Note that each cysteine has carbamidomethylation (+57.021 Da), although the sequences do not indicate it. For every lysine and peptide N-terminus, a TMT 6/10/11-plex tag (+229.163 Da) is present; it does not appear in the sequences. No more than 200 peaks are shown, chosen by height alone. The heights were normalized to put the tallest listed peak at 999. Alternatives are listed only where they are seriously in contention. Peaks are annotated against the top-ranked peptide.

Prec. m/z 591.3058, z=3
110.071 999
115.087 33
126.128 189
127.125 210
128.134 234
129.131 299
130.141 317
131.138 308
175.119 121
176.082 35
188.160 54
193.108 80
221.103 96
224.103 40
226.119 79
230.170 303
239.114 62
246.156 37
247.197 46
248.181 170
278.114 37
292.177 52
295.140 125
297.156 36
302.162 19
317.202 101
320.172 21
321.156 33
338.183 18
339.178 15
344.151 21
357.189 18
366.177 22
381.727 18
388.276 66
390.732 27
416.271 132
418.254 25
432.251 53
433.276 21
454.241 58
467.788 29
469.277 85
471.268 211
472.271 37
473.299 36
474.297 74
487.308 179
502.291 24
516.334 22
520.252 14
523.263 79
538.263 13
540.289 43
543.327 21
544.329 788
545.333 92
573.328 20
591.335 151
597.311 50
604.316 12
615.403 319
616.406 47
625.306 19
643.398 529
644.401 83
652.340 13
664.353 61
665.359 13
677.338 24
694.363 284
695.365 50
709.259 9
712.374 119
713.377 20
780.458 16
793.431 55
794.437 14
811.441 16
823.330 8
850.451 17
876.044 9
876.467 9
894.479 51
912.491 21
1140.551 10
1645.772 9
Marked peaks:
y1 175.119
y2 246.156
y4 471.268
b1 317.202
b2 416.271
b3 487.308
b4 544.329
b5 643.398
b6 780.458
b6++ 390.732
y3-NH3 357.189
y4-NH3 454.241
y5-H3PO4 540.289
y6-H3PO4 597.311
y7-H3PO4 694.363
y8-H3PO4 793.431
y9-H3PO4 894.479
b6-H2O++ 381.727
b7-H2O++ 432.251
a2 388.276
a4 516.334
a5 615.403
internal HT-H2O 221.103
internal PQ 226.119
internal HT 239.114
internal PQA 297.156
internal VHT-H2O 320.172
internal VHT 338.183
H immonium 110.071
whole tag 230.170
reporter ion 126.128
reporter ion 127.125
reporter ion 128.134
reporter ion 129.131
reporter ion 130.141
reporter ion 131.138
y4 M+1 472.271
b4 M+1 545.333
a5 M+1 616.406
b5 M+1 644.401
y7-H3PO4 M+1 695.365
y8-H3PO4 M+1 794.437
Suggested sequence: SVAGVHTVPGS[+79.9663]PQAR 0.55; else SVAGVHT[+79.9663]VPGSPQAR 0.45
The site of the modification is ambiguous.
From protein: Tensin-1 (TNS1, Q9HBL0); Organism: Homo sapiens

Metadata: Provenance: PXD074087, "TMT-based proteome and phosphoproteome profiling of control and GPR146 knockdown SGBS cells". Sample source (organism): Homo sapiens. The study asks how the orphan receptor GPR146 shapes protein abundance and phosphorylation signalling in human SGBS preadipocytes. Control and GPR146 knockdown cells (three replicates each) were multiplexed with TMT6plex and analysed as total proteome input and as TiO2-enriched phosphopeptides, each fractionated by high-pH reversed phase. The sample: strain: SGBS; material: preadipocyte cells; extract: TiO2-enriched phosphopeptides; multiplexed conditions: control and GPR146 knockdown, 3 replicates each. Digestion was done with trypsin. The fragmentation method was HCD, and the measurements were made on Orbitrap Fusion Lumos.